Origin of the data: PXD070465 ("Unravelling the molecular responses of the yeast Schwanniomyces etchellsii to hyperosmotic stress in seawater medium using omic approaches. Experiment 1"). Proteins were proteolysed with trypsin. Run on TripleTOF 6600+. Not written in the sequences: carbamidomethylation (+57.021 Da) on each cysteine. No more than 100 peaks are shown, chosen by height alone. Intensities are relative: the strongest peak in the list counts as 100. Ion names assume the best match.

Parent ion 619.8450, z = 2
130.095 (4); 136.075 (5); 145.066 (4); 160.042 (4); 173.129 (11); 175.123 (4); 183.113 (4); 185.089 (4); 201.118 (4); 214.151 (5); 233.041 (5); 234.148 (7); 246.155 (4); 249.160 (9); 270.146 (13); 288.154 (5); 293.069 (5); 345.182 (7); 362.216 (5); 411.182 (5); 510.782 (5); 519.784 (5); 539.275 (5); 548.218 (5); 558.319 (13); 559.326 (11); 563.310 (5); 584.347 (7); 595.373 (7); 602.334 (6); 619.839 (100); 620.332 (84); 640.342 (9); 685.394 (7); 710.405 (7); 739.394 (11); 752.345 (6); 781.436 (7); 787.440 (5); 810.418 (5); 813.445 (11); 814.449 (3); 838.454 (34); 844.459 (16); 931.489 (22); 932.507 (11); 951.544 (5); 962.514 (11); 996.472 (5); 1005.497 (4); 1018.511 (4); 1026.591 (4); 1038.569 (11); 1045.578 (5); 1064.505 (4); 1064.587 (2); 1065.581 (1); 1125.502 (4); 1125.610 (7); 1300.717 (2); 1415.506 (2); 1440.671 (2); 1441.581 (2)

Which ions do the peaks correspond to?
173.129 (a2+); 175.123 (y1+); 183.113 (b2-H2O+); 246.155 (y2+); 270.146 (b3-H2O+); 288.154 (b3+); 345.182 (int(SSIG)); 510.782 (y10-H2O++); 519.784 (y10++); 563.310 (y11++); 595.373 (y5+); 710.405 (y6+); 781.436 (y7+); 838.454 (y8+); 951.544 (y9+); 1038.569 (y10+); 1064.587 (b11+); 1065.581 (b11+ isotope); 1125.610 (y11+)

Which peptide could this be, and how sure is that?
LSSIGADVHLAR, 0.99